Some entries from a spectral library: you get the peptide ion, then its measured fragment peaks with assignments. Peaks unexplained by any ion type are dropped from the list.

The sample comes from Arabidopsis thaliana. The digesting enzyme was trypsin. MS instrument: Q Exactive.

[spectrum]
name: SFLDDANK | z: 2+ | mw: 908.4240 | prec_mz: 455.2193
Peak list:
147.11 3 y1
207.11 100 a2
229.12 1 LD internal
231.06 2 DD internal
235.11 14 b2
243.15 1 y2-18
244.13 3 y2-17
261.16 13 y2
302.10 2 DDA internal
315.17 1 y3-17
332.19 8 y3
344.14 6 LDD internal
348.19 1 b3
415.18 3 LDDA internal
416.14 2 DDAN internal
430.20 1 y4-17
447.22 11 y4
562.24 34 y5
658.30 3 y6-17
675.33 71 y6
822.40 3 y7
Certainty: high

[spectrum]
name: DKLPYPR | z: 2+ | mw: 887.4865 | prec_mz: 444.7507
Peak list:
175.12 2 y1
226.12 16 b2-18
227.10 2 b2-17
233.13 1 PY-28 internal
244.13 11 b2
255.15 7 y2-17
261.12 1 PY internal
266.65 2 y4^2
272.17 6 y2
329.22 3 a3
339.20 14 b3-18
357.21 16 b3
435.24 5 y3
515.26 2 y4-17
532.29 100 y4
645.37 26 y5
Certainty: high

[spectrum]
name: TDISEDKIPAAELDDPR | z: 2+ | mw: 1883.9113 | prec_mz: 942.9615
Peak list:
175.12 7 y1
217.08 4 b2
254.16 2 y2-18
255.14 3 y2-17
272.17 100 y2
330.16 5 b3
332.11 2 SED internal
387.19 3 y3
417.19 1 b4
445.19 2 DISE internal
460.20 3 SEDK internal
528.23 3 b5-18
546.24 2 b5
661.27 8 b6
734.86 3 y13^2
744.34 3 y6
789.36 9 b7
884.43 10 b8-18
902.44 45 b8
983.48 70 y9
1096.56 12 y10
1498.72 2 b14
1613.75 42 b15
Certainty: high

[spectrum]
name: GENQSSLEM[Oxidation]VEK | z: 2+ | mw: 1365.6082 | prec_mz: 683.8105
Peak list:
147.11 14 y1
159.08 21 a2
187.07 24 b2
258.14 8 y2-18
276.15 11 y2
301.11 10 b3
499.17 8 b5-17
522.26 15 y4
524.75 10 y9-18^2
581.77 9 y10-18^2
587.31 9 y5-64
651.30 34 y5
674.81 16 p-18^2
764.38 22 y6
787.42 17 y7-64
851.42 63 y7
874.45 29 y8-64
920.43 7 y8-18
938.45 100 y8
1049.47 11 y9-17
1066.50 10 y9
Certainty: high

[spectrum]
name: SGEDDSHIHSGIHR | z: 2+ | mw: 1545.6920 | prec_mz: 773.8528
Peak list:
145.06 1 b2
175.12 25 y1
225.10 4 SH internal
274.10 3 b3
312.18 11 y2
425.26 3 y3
478.77 10 y8^2
482.29 13 y4
504.16 6 b5
513.27 3 y9-18^2
522.28 41 y9^2
569.32 47 y5
579.80 31 y10^2
591.19 3 b6
637.31 15 y11^2
689.35 3 y6-17
700.25 20 a7
706.38 100 y6
710.24 15 b7-18
728.25 36 b7
730.34 9 y13^2
764.85 84 p-18^2
813.34 12 a8
819.46 49 y7
841.33 40 b8
950.40 5 a9
956.52 13 y8
978.40 21 b9
1043.55 11 y9
1065.42 4 b10
1235.53 8 b12
1273.60 3 y11
1372.61 12 b13
Certainty: high